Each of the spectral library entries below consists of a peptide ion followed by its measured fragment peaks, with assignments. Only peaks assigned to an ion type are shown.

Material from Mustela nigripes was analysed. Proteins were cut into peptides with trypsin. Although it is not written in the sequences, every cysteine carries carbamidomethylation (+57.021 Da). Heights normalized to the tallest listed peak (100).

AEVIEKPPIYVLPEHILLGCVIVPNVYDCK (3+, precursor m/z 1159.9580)
1649.825=11% y14
1536.737=9% y13
1423.667=22% y12
1404.747=20% y24++
1352.773=12% b12
1206.607=6% y10
1107.548=10% y9
994.465=20% y8
971.560=7% b17++
915.008=8% b16++
895.396=100% y7
858.472=9% b15++
683.414=18% int(PPIYVL)
589.260=11% int(PNVYD)
585.232=17% y4
570.328=9% int(PPIYV)
542.276=12% b5
471.258=6% int(PPIY)
422.169=9% y3
413.239=17% b4
385.246=6% a4
371.229=7% int(IEK)
364.160=7% int(PEH)
353.218=9% int(IEK-H2O)
311.170=7% int(VPN)
307.143=19% y2
300.155=55% b3
258.144=13% int(EK)
243.134=6% int(IE)
240.134=32% int(EK-H2O)
213.160=6% int(VI)
201.087=29% b2
185.165=10% int(VI-CO)
171.113=6% int(LG)
Chance of being right: 99%

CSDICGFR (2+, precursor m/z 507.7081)
854.380=72% y7
767.352=90% y6
652.325=67% y5
539.239=100% y4
522.216=17% y4-NH3
379.210=37% y3
363.096=41% b3
345.085=16% b3-H2O
248.071=22% b2
230.059=10% b2-H2O
220.076=45% a2
175.119=70% y1
Chance of being right: 99%

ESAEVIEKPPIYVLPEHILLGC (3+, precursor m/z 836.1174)
1620.882=39% y14
1356.710=15% b12
1313.685=17% y11
1193.634=16% b11
1175.644=18% b11-H2O
1051.559=31% y9
938.473=82% y8
811.450=27% y14++ isotope
810.942=22% y14++
728.392=21% b13++
712.380=20% y6
703.412=67% int(PEHILL)
683.412=24% int(PPIYVL)
629.308=16% b6
611.299=15% b6-H2O
590.328=71% int(PEHIL)
516.227=38% b5
498.218=41% b5-H2O
477.244=50% int(LPEH)
417.160=41% b4
399.149=47% b4-H2O
387.189=14% int(SAEV)
364.161=46% int(PEH)
349.154=19% y3
308.196=14% int(PPI)
300.155=21% int(AEV)
288.118=42% b3
270.108=37% b3-H2O
258.144=14% int(EK)
240.134=46% int(EK-H2O)
236.070=100% y2
229.118=17% int(EV)
217.081=22% b2
201.087=52% int(AE)
199.071=32% b2-H2O
189.087=17% a2
179.048=93% y1
Chance of being right: 99%